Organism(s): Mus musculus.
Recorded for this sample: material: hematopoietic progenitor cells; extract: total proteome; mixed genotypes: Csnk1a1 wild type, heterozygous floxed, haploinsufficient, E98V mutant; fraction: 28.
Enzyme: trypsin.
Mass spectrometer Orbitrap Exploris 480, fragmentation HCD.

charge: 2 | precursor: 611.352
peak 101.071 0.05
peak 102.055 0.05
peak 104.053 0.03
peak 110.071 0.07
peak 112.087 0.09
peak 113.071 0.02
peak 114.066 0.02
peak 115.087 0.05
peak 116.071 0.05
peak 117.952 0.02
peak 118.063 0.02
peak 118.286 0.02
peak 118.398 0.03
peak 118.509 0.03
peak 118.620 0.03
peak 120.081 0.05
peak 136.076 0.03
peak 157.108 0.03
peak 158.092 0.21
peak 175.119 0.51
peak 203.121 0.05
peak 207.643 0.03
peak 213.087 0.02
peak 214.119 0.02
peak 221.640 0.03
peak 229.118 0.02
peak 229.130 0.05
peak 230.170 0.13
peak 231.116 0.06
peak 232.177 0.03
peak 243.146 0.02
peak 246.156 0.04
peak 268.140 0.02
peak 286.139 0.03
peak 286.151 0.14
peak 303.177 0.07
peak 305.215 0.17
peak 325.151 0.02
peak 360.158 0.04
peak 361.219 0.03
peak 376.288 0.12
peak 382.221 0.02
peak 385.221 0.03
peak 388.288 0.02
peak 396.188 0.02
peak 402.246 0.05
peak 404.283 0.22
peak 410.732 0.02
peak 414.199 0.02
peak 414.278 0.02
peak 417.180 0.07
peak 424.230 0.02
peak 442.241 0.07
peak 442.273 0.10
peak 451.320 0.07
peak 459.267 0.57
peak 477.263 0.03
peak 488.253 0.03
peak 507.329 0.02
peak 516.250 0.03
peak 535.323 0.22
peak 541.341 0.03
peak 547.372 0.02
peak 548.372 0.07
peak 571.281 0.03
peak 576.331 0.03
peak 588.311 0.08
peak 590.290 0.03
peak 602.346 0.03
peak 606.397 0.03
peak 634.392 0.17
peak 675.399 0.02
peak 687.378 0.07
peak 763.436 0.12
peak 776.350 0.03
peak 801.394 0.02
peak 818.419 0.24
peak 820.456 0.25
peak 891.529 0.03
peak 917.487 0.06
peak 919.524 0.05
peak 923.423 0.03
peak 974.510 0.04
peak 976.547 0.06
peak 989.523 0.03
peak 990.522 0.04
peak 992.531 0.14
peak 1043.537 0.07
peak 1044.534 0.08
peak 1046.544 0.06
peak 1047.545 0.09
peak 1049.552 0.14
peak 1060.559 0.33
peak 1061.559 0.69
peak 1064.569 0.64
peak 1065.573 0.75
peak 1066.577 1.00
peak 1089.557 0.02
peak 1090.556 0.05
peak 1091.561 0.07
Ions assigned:
y1 +R 175.119
y2 +A 246.156
y3 +G 303.177
y4 +V 402.246
y5 +G 459.267
y6 +E 588.311
y7 +V 687.378
y8 +M 818.419
b1 +[TMTpro]-V 404.283
b2 +M 535.323
b3 +V 634.392
b4 +E 763.436
b5 +G 820.456
b6 +V 919.524
b7 +G 976.547
y1-H2O 157.108
y1-NH3 158.092
y2-NH3 229.130
y3-NH3 286.151
y4-NH3 385.221
y5-NH3 442.241
y6-NH3 571.281
y8-NH3 801.394
a1 376.288
a2 507.329
a3 606.397
a6 891.529
precursor-H2O++ 602.346
internal-GVG 214.119
internal-VEG 286.139
internal-MVE 360.158
internal-MVEG 417.180
E immonium 102.055
M immonium 104.053
R-NH3 immonium 112.087
cleaved tag 305.215
Candidates:
1) [TMTpro]-VMVEGVGAR (very strong)
Chemical formula: C46[13C]7H93N13[15N]2O15S; Calculated mass: 1220.6872 Da; Intensity explained: 40%; Bonds covered: 8 of 8; Protein: E3 ubiquitin-protein ligase MIB1 (Mib1, Q80SY4); Protein positions: 9-17; Protein's organism: Mus musculus